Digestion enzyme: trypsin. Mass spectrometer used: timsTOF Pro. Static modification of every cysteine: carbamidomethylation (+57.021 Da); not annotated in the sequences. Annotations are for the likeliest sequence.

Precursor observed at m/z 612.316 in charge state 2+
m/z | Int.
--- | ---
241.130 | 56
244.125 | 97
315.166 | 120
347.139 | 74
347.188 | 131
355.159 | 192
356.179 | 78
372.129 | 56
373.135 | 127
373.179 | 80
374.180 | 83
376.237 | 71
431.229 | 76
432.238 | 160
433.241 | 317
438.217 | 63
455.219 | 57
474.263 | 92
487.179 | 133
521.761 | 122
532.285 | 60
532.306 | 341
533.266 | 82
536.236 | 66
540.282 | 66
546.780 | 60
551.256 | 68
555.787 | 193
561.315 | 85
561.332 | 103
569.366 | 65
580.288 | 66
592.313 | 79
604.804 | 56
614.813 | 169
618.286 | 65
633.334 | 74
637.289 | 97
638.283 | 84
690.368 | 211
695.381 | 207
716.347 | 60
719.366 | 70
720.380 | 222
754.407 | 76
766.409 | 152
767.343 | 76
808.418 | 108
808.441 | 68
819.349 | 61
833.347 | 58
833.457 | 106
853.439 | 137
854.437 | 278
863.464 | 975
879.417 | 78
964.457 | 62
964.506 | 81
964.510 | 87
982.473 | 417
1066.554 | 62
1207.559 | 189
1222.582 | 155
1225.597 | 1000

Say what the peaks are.
431.229 is int(PAYV); 432.238 is y9(2+); 433.241 is y5; 532.306 is y6; 695.381 is y7; 766.409 is y8; 863.464 is y9; 964.510 is y10

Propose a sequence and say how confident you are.
SATTPAYVGGATK [0.99]
Probable second peptide in the scan: DKEYETLAEK, 2+, precursor 613.30. Ions: 536.236 is b4; 690.368 is y6; 879.417 is b7; 982.473 is y8